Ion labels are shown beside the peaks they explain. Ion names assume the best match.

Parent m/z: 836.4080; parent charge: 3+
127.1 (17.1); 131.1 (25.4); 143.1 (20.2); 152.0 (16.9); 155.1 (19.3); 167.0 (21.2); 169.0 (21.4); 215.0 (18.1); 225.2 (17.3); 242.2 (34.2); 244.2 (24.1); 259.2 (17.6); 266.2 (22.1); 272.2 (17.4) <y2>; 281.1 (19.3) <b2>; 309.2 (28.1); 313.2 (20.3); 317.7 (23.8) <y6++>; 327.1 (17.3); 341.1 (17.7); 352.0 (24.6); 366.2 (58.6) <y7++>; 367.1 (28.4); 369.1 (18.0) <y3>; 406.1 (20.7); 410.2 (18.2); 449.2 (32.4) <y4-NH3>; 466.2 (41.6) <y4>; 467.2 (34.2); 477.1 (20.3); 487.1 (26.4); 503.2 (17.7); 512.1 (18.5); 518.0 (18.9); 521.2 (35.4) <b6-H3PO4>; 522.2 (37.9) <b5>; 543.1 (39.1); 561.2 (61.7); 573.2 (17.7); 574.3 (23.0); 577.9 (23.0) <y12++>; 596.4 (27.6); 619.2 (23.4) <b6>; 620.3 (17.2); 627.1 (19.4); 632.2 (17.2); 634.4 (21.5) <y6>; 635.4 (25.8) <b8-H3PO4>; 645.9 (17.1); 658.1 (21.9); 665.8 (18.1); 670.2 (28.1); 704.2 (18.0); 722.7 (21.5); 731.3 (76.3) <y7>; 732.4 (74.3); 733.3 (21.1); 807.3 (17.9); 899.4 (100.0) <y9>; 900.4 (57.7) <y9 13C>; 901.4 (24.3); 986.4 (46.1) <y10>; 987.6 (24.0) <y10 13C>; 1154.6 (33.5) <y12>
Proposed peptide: IS[Phospho]PSGPGGSGPAPGPGPASPAPPAPPPR (confidence 80%); ISPS[Phospho]GPGGSGPAPGPGPASPAPPAPPPR (confidence 10%); ISPSGPGGS[Phospho]GPAPGPGPASPAPPAPPPR (confidence 5%)
The peaks do not settle the modification site.
From protein: SH3 and multiple ankyrin repeat domains protein 3 (Shank3, Q4ACU6) | Residues: 433-460

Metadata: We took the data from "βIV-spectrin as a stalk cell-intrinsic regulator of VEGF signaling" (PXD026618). Sample: Mus musculus. Recorded for this sample: material: endothelial cells; extract: phosphopeptide enrichment, Fe-NTA. MS instrument: Orbitrap Fusion Lumos. Fragment tolerance: 0.5 m/z.